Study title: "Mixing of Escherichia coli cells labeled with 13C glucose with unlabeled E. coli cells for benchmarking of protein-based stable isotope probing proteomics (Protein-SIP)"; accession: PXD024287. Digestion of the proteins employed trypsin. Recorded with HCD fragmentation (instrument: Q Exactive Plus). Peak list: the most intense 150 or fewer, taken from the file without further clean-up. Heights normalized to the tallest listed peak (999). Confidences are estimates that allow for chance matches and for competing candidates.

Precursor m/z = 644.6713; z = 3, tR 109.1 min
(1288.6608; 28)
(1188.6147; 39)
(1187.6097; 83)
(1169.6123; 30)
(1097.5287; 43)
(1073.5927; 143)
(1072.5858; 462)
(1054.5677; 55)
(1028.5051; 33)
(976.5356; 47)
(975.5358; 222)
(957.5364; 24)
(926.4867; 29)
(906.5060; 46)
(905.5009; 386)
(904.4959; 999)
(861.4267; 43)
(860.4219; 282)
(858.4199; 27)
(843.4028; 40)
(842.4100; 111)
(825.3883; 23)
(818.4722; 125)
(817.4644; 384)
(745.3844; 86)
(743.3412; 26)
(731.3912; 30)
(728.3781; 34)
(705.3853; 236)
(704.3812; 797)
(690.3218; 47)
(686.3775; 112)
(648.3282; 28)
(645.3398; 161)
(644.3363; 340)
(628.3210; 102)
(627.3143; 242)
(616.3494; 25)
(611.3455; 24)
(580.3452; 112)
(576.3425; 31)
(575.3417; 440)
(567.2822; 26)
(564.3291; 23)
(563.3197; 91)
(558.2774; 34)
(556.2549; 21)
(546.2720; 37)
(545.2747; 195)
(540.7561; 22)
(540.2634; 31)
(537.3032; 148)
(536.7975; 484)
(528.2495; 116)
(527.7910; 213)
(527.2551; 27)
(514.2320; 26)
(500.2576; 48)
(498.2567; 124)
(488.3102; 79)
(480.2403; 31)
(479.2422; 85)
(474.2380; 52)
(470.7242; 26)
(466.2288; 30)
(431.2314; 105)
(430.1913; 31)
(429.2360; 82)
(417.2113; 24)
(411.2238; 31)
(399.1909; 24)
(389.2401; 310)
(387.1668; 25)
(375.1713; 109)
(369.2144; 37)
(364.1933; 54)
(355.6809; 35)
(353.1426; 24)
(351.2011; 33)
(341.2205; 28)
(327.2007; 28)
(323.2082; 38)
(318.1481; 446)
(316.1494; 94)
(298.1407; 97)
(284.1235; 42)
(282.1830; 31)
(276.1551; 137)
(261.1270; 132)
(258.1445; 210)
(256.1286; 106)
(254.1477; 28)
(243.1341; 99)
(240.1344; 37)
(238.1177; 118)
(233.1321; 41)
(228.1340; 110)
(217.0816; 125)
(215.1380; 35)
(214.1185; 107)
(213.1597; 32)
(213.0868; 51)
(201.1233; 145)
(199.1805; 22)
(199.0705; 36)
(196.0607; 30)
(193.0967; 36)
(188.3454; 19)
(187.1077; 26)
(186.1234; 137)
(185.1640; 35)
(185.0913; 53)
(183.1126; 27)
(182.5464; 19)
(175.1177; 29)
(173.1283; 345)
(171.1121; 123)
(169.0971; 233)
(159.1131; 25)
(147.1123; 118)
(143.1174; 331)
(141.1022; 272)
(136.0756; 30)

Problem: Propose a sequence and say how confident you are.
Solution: GLM(ox)LNVTDPASIESVLEK
Estimated confidence: 0.99

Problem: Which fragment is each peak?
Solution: 141.1022 is int(PA-CO) | 143.1174 is a2 | 147.1123 is y1 | 159.1131 is int(SV-CO) | 169.0971 is int(PA) | 171.1121 is b2 | 173.1283 is int(VT-CO) | 183.1126 is int(VT-H2O) | 185.0913 is int(DP-CO) | 185.1640 is int(VL-CO) | 186.1234 is int(NV-CO) | 187.1077 is int(SV) | 199.0705 is int(TD-H2O) | 201.1233 is int(VT) | 213.0868 is int(DP) | 213.1597 is int(VL) | 214.1185 is int(NV) | 215.1380 is int(IE-CO) | 217.0816 is int(TD) | 228.1340 is int(LN) | 233.1321 is int(LM(ox)-CO) | 238.1177 is int(PAS-H2O) | 243.1341 is int(IE) | 254.1477 is b3-CH4SO | 256.1286 is int(PAS) | 258.1445 is y2-H2O | 261.1270 is int(LM(ox)) | 276.1551 is y2 | 284.1235 is int(DPA) | 298.1407 is int(VTD-H2O) | 316.1494 is int(VTD) | 318.1481 is b3 | 327.2007 is int(LNV) | 369.2144 is int(PASI) | 375.1713 is int(M(ox)LN) | 389.2401 is y3 | 429.2360 is int(IESV) | 430.1913 is int(NVTD) | 431.2314 is b4 | 474.2380 is int(M(ox)LNV) | 488.3102 is y4 | 498.2567 is int(PASIE) | 527.7910 is y10-H2O 2+ | 528.2495 is b5-NH3 | 536.7975 is y10 2+ | 537.3032 is y10 2+ 13C | 545.2747 is b5 | 575.3417 is y5 | 576.3425 is y5 13C | 580.3452 is b6-CH4SO | 627.3143 is b6-NH3 | 628.3210 is b6-NH3 13C | 686.3775 is y6-H2O | 704.3812 is y6 | 705.3853 is y6 13C | 745.3844 is b7 | 817.4644 is y7 | 818.4722 is y7 13C | 842.4100 is b8-H2O | 860.4219 is b8 | 861.4267 is b8 13C | 904.4959 is y8 | 905.5009 is y8 13C | 906.5060 is y8 13C2 | 975.5358 is y9 | 976.5356 is y9 13C | 1028.5051 is b10 | 1054.5677 is y10-H2O | 1072.5858 is y10 | 1073.5927 is y10 13C | 1097.5287 is b11-H2O | 1169.6123 is y11-H2O | 1187.6097 is y11 | 1188.6147 is y11 13C | 1288.6608 is y12